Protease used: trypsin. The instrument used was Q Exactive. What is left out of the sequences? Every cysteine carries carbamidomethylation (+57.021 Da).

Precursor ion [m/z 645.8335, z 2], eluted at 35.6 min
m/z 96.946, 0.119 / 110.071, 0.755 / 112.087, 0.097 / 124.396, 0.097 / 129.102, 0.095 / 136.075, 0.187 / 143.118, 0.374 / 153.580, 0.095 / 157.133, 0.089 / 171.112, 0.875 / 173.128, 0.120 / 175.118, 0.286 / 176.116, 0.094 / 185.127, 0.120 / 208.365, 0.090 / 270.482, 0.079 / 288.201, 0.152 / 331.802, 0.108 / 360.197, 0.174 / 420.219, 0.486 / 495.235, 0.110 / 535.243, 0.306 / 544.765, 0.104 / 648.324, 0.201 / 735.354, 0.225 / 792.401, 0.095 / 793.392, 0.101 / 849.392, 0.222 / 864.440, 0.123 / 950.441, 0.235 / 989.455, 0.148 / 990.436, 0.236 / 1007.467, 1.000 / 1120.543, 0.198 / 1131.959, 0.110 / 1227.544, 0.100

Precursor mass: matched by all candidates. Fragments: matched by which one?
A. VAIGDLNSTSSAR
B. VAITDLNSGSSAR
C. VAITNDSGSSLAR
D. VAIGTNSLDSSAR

Answer: D (VAIGTNSLDSSAR). Matching the b and y ions to the spectrum gives 6 for A, 5 for B, 4 for C and 10 for D.

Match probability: 99%
Assignments:
imm R-NH3 112.087
a2 143.118
int. AI-CO 157.133
b2 171.112
y1 175.118
int. AI 185.127
y4 420.219
y10-H2O++ 495.235
y5 535.243
y6 648.324
y7 735.354
y8 849.392
y9 950.441
y10-H2O 989.455
y10-NH3 990.436
y10 1007.467
y11 1120.543